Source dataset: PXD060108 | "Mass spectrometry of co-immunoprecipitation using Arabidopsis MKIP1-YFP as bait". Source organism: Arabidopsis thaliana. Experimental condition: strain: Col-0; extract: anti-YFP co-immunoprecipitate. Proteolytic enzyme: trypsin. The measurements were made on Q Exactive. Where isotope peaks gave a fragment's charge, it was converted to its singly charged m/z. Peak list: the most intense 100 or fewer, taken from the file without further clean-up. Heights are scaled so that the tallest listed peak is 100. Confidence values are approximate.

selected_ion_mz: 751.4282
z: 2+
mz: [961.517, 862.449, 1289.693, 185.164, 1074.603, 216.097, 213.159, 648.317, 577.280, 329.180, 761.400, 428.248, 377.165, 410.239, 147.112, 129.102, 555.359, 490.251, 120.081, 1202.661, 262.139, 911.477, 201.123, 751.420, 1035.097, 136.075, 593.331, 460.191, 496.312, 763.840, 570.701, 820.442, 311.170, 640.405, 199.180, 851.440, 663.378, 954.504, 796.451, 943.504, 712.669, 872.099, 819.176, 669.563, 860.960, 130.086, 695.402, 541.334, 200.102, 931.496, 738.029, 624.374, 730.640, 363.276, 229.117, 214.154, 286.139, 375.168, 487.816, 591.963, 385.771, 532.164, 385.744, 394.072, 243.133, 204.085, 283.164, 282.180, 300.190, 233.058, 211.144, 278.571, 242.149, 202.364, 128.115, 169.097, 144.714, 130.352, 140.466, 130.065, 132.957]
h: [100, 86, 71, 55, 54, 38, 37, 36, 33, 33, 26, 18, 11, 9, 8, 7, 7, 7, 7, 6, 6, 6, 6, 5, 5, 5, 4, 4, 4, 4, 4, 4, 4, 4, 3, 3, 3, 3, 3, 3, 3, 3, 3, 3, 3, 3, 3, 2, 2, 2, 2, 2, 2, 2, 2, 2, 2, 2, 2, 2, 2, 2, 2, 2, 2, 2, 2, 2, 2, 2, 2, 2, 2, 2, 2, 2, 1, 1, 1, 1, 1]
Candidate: VISQLVTLASIDDK
Assignment confidence: 0.99
Other contenders: none
Elemental formula: C66H116N16O23
Calculated monoisotopic mass: 1500.8399 Da
Mass error: +1.3 ppm
Share of listed intensity explained: 83%
Observed mass: 1500.842 Da
Annotated peaks:
| m/z | ion |
|---|---|
| 129.10 | y1-H2O |
| 130.09 | y1-NH3 |
| 147.11 | y1 |
| 185.16 | a2 |
| 201.12 | internal-IS |
| 213.16 | b2 |
| 214.15 | internal-QL-CO |
| 216.10 | internal-SQ |
| 229.12 | internal-ID |
| 242.15 | internal-QL |
| 262.14 | y2 |
| 282.18 | b3-H2O |
| 300.19 | b3 |
| 311.17 | internal-ISQ-H2O |
| 329.18 | internal-ISQ |
| 377.17 | y3 |
| 410.24 | b4-H2O |
| 428.25 | b4 |
| 490.25 | y4 |
| 541.33 | b5 |
| 577.28 | y5 |
| 640.41 | b6 |
| 648.32 | y6 |
| 751.42 | precursor^2+ |
| 761.40 | y7 |
| 862.45 | y8 |
| 943.50 | y9-H2O |
| 961.52 | y9 |
| 1074.60 | y10 |
| 1202.66 | y11 |
| 1289.69 | y12 |